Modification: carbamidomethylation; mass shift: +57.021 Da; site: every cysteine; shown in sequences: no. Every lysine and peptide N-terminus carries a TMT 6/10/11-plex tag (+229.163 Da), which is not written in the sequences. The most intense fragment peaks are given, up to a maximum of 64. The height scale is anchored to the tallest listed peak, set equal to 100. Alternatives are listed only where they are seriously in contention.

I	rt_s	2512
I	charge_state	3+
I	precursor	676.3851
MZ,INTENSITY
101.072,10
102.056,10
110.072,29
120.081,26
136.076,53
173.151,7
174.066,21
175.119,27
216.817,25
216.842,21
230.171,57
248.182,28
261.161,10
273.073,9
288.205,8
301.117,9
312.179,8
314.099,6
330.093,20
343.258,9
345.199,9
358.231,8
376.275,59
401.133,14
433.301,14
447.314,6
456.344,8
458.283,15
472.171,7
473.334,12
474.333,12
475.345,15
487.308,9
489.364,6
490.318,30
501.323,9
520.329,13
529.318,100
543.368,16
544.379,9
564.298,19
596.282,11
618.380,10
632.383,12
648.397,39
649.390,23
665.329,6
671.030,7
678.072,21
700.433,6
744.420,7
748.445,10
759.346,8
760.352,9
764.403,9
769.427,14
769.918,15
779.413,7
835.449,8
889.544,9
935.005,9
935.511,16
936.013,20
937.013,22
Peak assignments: y1+ 376.28 | y2+ 490.32 | y7++ 632.38 | y10++ 835.45 | b1+ 358.23 | b3+ 665.33 | b4+ 764.40 | b9++ 769.43 | imm(Q) 101.07 | imm(F) 120.08 | cleaved tag 230.17
Peptide call: QFCVPGFKN(deam)NK [highly likely]
Calculated mass: 2026.1279 Da | Intensity explained: 22% | Backbone bonds with an ion: 5 of 10 | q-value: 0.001 | Source protein: Choline transporter-like protein 2 (Slc44a2, B4F795) | Precursor neutral mass: 2026.133 Da

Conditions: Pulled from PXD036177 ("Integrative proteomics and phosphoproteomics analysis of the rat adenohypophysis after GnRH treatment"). In terms of species, the sample is from Rattus norvegicus. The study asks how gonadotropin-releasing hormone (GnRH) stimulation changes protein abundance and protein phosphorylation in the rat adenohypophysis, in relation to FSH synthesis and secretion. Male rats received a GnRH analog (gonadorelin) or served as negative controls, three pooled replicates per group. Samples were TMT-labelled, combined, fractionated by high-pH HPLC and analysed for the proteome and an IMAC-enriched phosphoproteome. Conditions of this sample: material: adenohypophysis; multiplexed conditions: negative control and GnRH (gonadorelin) treated. Proteins were digested with trypsin. Setup: Q Exactive HF, HCD.